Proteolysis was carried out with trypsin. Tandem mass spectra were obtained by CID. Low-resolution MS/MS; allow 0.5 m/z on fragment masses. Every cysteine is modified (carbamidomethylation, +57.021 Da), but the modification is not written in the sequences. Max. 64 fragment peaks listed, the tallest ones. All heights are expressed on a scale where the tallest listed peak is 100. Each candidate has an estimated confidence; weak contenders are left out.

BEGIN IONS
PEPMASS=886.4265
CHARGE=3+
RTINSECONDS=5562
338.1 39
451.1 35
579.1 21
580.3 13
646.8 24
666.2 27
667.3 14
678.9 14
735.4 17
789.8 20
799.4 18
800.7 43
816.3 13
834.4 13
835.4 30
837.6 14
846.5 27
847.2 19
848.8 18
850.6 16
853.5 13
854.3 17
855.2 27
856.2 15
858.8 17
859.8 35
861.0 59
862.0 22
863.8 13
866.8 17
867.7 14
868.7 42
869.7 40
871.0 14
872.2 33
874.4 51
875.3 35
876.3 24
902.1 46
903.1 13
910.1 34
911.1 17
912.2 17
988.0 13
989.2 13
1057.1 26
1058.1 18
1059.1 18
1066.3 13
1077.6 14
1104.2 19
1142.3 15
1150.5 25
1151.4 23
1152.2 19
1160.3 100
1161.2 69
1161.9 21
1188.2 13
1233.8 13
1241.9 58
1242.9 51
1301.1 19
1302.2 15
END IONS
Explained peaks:
338.1 → y2+ +YR
451.1 → y3+ +I
579.1 → y4+ +Q
666.2 → y5+ +S
910.1 → y7+ +DE
1057.1 → y8+ +F
678.9 → y11++ +GEL
799.4 → y13++ +QI
1150.5 → y20++
902.1 → b8+
989.2 → b9+ +S
1188.2 → b11+ +AQ
800.7 → b15++
874.4 → b16++ +F
1104.2 → b20++
1160.3 → b21++ +I
1241.9 → b22++ +Y
735.4 → y12++ or b14-H2O++
667.3 → y5+ 13C
903.1 → b8+ 13C
911.1 → y7+ 13C
1058.1 → y8+ 13C
Assignment: DLESSEQLSAQIGELFDESQIYR
Match confidence: secure
Modifications: none
Explained intensity: 41%
Bond coverage: 13 of 22
Neutral mass: 2656.258 Da